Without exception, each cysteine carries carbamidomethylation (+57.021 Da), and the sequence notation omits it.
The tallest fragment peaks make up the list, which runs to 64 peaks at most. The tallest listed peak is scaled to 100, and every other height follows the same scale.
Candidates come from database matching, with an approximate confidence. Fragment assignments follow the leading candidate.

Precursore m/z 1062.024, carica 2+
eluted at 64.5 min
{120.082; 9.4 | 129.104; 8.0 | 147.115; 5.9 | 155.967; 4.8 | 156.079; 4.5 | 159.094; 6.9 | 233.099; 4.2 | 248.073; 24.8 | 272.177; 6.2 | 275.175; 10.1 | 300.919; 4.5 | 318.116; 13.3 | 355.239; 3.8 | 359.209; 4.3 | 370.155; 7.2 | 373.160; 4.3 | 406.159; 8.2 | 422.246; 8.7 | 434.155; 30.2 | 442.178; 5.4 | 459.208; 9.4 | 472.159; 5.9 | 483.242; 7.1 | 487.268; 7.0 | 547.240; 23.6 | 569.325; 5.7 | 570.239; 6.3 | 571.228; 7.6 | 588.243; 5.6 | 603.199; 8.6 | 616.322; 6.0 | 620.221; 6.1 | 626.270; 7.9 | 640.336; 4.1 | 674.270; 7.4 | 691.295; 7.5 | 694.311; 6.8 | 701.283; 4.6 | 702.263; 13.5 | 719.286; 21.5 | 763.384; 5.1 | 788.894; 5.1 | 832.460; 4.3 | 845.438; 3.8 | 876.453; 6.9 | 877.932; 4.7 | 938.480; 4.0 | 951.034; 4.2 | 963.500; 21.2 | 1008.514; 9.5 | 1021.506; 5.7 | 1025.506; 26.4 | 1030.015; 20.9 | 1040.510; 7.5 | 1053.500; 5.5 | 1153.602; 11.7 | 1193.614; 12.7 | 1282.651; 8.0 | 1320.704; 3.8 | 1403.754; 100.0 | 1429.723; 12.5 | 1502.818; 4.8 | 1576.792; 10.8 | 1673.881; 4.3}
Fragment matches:
m/z 147.115: y1 +K
m/z 275.175: y3 +GA
m/z 422.246: y4 +F
m/z 1025.506: y9
m/z 1153.602: y10 +K
m/z 1282.651: y11 +E
m/z 1429.723: y12 +F
m/z 1576.792: y13 +F
m/z 788.894: y13++
m/z 845.438: y14++ +L
m/z 938.480: y15++ +W
m/z 248.073: b2 +(carb)-GM(ox)
m/z 434.155: b3 +W
m/z 547.240: b4 +L
m/z 694.311: b5 +F
m/z 129.104: y1-H2O
m/z 370.155: b3-CH4SO
m/z 483.242: b4-CH4SO
m/z 406.159: a3
m/z 1030.015: precursor-CH4SO++
m/z 1053.500: precursor-NH3++
m/z 120.082: imm F
m/z 159.094: imm W
Top hit: (carb)-GM(ox)WLFFEKPETEFFGAK
Match confidence: 0.85
Lower-ranked matches: none
Mods: carbamylation on the N-terminus and oxidation on M2
Protein match: Aldehyde-alcohol dehydrogenase (adhE, A0AAW9JXB7)
Taxon: Carnobacterium maltaromaticum
Stretches of unproven order: G1-M2, P9-F13, G15-A16

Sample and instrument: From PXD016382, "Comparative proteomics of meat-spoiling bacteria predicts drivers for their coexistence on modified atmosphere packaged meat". Experimental condition: material: bacterial cells; medium: meat simulation medium; time: exponential growth phase. Enzyme: trypsin. Fragmentation: HCD; instrument: Q Exactive HF-X.